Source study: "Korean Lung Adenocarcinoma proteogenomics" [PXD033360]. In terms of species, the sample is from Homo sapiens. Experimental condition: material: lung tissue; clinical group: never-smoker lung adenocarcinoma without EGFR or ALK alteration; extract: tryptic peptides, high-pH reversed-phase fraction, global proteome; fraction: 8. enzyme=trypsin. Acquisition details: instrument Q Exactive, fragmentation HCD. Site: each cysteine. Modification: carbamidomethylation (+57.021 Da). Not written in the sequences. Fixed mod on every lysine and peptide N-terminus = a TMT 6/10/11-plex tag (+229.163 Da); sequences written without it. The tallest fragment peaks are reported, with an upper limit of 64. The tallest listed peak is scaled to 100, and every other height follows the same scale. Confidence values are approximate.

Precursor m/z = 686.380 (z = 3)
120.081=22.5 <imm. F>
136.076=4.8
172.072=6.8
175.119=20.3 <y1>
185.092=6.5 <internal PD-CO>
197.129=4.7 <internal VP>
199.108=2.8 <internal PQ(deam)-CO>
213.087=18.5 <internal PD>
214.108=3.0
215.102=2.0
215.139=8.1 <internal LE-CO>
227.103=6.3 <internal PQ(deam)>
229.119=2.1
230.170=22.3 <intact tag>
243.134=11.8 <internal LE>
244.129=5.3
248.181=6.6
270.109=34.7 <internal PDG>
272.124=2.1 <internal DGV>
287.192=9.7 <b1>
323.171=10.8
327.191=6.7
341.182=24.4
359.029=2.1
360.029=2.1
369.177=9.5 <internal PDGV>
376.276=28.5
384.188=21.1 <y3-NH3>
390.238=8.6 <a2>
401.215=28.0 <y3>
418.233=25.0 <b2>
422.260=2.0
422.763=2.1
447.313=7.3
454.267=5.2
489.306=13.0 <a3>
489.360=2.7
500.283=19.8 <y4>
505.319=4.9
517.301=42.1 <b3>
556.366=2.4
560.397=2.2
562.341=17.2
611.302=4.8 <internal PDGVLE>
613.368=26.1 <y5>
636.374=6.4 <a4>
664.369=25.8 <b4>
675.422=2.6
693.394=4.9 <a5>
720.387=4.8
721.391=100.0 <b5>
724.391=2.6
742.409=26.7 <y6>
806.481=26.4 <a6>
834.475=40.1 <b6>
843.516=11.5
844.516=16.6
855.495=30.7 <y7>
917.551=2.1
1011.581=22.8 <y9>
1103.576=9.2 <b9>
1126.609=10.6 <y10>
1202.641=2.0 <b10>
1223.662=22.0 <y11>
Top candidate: GMVFGIPDGVLELVPQ(deam)R [confident]
Modified residues: deamidation on Q16; Molecular formula: C91[13C]4H154N21[15N]O26S; Calculated mass: 2056.1230 Da; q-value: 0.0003; Species: Homo sapiens; Observed mass: 2056.118 Da; Order not fixed by the main ion series: P15-Q16